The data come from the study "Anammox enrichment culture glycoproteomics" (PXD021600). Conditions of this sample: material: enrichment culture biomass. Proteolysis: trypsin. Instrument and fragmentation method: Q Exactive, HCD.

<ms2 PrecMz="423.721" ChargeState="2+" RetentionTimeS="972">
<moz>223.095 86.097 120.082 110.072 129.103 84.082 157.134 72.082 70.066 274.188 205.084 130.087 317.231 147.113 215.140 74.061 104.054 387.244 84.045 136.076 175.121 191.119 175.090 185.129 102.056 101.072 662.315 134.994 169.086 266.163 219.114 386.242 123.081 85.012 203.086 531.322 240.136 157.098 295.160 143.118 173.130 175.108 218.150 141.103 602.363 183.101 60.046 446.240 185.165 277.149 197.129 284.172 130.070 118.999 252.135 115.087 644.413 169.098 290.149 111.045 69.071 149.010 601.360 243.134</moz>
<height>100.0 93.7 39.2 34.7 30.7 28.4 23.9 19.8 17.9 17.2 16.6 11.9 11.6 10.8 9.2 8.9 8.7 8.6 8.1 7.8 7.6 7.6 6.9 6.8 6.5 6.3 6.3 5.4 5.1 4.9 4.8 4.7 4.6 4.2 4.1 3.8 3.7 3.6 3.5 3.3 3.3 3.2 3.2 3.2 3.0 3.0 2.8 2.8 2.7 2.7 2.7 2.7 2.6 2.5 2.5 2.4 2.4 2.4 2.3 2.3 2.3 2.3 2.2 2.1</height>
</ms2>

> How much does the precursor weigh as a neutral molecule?
It comes to 845.427 Da, via (m/z − 1.00728) × 2.

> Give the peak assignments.
175.12 is y(1), 274.19 is y(2), 446.24 is y(4), 662.32 is y(6), 185.13 is b(2), 157.13 is a(2), 60.05 is S immonium, 72.08 is V immonium, 84.05 is E-H2O immonium, 86.10 is L/I immonium, 102.06 is E immonium

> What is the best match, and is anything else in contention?
ALSEGDVR
Certainty: 90%